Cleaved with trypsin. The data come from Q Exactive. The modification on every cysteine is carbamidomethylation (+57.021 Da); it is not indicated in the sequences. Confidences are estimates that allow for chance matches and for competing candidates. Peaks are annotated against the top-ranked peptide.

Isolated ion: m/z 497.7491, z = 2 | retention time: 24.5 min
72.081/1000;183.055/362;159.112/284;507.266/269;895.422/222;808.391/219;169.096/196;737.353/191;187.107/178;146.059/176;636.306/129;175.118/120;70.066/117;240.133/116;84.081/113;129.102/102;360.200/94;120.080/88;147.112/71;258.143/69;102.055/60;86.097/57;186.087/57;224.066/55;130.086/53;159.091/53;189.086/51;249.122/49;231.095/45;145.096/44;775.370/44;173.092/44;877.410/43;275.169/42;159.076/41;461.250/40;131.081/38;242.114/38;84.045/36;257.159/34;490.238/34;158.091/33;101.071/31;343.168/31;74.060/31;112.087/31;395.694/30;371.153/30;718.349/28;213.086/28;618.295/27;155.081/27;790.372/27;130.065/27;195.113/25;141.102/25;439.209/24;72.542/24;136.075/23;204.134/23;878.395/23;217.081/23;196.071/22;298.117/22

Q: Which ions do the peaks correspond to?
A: 175.118 (y1); 360.200 (y3); 507.266 (y4); 636.306 (y5); 737.353 (y6); 808.391 (y7); 895.422 (y8); 187.107 (b2); 258.143 (b3); 158.091 (y1-17); 343.168 (y3-17); 490.238 (y4-17); 618.295 (y5-18); 395.694 (y7-18^2); 877.410 (y8-18); 878.395 (y8-17); 439.209 (y8-18^2); 169.096 (b2-18); 240.133 (b3-18); 159.112 (a2); 131.081 (int SA-28); 145.096 (int AT-28); 155.081 (int AT-18); 159.076 (int SA); 173.092 (int AT); 186.087 (int GQ); 213.086 (int TE-18); 231.095 (int TE); 72.081 (imm. V); 74.060 (imm. T); 84.045 (imm. E-18); 101.071 (imm. Q); 102.055 (imm. E); 112.087 (imm. R-17); 120.080 (imm. F)

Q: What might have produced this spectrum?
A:
1) VSATEFGQR, 99%

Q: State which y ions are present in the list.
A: y1, y3, y4, y5, y6, y7 and y8.